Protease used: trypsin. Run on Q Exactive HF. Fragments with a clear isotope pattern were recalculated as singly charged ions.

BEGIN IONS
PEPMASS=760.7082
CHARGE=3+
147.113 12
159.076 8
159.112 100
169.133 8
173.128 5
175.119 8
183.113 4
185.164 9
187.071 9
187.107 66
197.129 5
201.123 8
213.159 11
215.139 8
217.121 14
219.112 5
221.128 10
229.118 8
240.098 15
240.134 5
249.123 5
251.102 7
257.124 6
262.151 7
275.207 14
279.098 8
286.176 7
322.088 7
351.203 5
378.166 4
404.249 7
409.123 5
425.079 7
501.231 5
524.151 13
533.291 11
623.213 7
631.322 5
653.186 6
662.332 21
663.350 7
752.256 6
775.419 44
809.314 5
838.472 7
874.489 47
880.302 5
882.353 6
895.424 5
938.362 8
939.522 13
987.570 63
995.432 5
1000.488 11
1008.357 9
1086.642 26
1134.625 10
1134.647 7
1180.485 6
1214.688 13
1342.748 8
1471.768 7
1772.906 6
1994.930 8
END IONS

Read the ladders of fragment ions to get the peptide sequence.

With a charge of 3+, the precursor at m/z 760.7082 amounts to 2279.103 Da as a neutral molecule.

y series (read from the C-terminus; start 19.018, water plus a proton):
y1 147.113: +128.095 = K
y2 275.207: +128.094 = K
y3 404.249: +129.042 = E
y4 533.291: +129.042 = E
y5 662.332: +129.041 = E
y6 775.419: +113.087 = L/I
y7 874.489: +99.070 = V
y8 987.570: +113.081 = L/I
y9 1086.642: +99.072 = V
y10 1214.688: +128.046 = Q
y11 1342.748: +128.060 = Q
y? 1772.906: +430.158 = a gap that this step does not resolve
y? 1994.930: +222.024 = C(+119.00)
The whole peptide (MH+) lies 285.18 above the last y ion, matching a gap that this step does not resolve

b ladder, read from the N-terminal end, beginning with a proton (1.007):
b2 187.107: +186.100 = possibly S + V (order not shown)
b3 286.176: +99.069 = V
b? 809.314: +523.138 = a gap that this step does not resolve
b? 938.362: +129.048 = E

Given the precursor mass, the b ion at 809.314 and the y ion at 1772.906 break bonds that are 301.10 apart: possibly D + W (order not shown)

That gives (186.100 Da)VC[Cysteinyl](301.10 Da)EQQVLVLEEEKK; these steps do not settle the rest. I and L are not distinguished.

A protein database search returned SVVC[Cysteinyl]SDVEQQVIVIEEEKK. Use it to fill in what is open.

186.100 Da is SV, whose residues add up to 186.100.
301.10 Da is SDV, whose residues add up to 301.127.
Peptide mass: 2279.102 Da (calculated).

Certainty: very likely
Fragment annotation: 147.113 = y1, 159.112 = a2, 185.164 = internal VI-CO, 187.107 = b2, 201.123 = internal VE-CO, 213.159 = internal VI, 229.118 = internal VE, 257.124 = internal QQ, 275.207 = y2, 286.176 = b3, 322.088 = internal VC[Cysteinyl], 404.249 = y3, 425.079 = internal C[Cysteinyl]SD, 524.151 = internal VC[Cysteinyl]SD, 533.291 = y4, 662.332 = y5, 775.419 = y6, 809.314 = b7, 874.489 = y7, 938.362 = b8, 987.570 = y8, 1086.642 = y9, 1214.688 = y10, 1342.748 = y11, 1772.906 = y15, 1994.930 = y16